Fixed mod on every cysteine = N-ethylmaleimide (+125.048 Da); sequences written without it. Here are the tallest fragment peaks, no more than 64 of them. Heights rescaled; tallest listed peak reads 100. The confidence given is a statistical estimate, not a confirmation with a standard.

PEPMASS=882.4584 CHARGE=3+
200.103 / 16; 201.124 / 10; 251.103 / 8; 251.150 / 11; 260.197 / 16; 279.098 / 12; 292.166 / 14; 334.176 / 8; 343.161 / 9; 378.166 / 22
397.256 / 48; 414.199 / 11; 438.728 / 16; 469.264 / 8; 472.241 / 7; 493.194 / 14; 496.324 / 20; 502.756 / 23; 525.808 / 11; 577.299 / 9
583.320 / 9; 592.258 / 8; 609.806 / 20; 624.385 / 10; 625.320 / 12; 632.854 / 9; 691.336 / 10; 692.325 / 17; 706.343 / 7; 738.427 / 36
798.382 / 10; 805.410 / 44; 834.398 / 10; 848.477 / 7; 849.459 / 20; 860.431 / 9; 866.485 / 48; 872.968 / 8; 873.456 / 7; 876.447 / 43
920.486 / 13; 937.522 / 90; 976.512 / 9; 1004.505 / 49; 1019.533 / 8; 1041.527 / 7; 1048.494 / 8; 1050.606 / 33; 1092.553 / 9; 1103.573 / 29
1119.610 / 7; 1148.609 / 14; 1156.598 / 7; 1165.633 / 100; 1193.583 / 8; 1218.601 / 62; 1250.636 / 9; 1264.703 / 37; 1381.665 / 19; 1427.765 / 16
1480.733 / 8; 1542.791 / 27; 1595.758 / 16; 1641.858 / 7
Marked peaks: 200.10 -> int(AQ) | 251.10 -> int(DY-CO) | 251.15 -> int(HL) | 260.20 -> y2 | 279.10 -> int(DY) | 292.17 -> int(YK) | 334.18 -> b3 | 343.16 -> int(QVD) | 378.17 -> int(VDY) | 397.26 -> y3 | 414.20 -> int(AQVD) | 438.73 -> b8(2+) | 469.26 -> y8(2+) | 472.24 -> int(KDDI) | 493.19 -> int(DYVD) | 496.32 -> y4 | 502.76 -> b9(2+) | 525.81 -> y9(2+) | 577.30 -> b5 | 583.32 -> y10(2+) | 609.81 -> b11(2+) | 624.39 -> y5 | 632.85 -> y11(2+) | 691.34 -> b12(2+) | 692.33 -> b6 | 738.43 -> y6 | 798.38 -> b14(2+) | 805.41 -> b7 | 849.46 -> y7-NH3 | 866.49 -> y7 | 876.45 -> b8 | 937.52 -> y8 | 976.51 -> a9 | 1004.51 -> b9 | 1050.61 -> y9 | 1092.55 -> y19(2+) | 1103.57 -> b10 | 1148.61 -> y10-NH3 | 1156.60 -> y20(2+) | 1165.63 -> y10 | 1193.58 -> b21(2+) | 1218.60 -> b11 | 1264.70 -> y11 | 1381.67 -> b12 | 1427.77 -> y12 | 1480.73 -> b13 | 1542.79 -> y13 | 1595.76 -> b14 | 1641.86 -> y14
Candidate sequences:
#1 GLYKDDIAQVDYVDLAQNQVHLK (confidence 0.99)
Mods: none; Intensity explained: 89%; From protein: Transcription elongation factor SPT5 (Spt5, Q9V460); Residues: 321-343; Measured neutral mass: 2644.353 Da; Order taken from the database: G1-Y3, L22-K23

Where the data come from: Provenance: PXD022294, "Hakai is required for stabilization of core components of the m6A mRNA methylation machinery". Sample species: Drosophila melanogaster. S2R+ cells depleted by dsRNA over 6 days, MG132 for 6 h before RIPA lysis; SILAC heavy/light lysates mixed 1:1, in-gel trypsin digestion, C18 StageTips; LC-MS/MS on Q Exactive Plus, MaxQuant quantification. Experimental condition: strain: S2R+; material: cells; genotype: control knockdown (lacZ dsRNA). The proteins had been digested by trypsin. Spectra from Q Exactive Plus, fragmentation method HCD.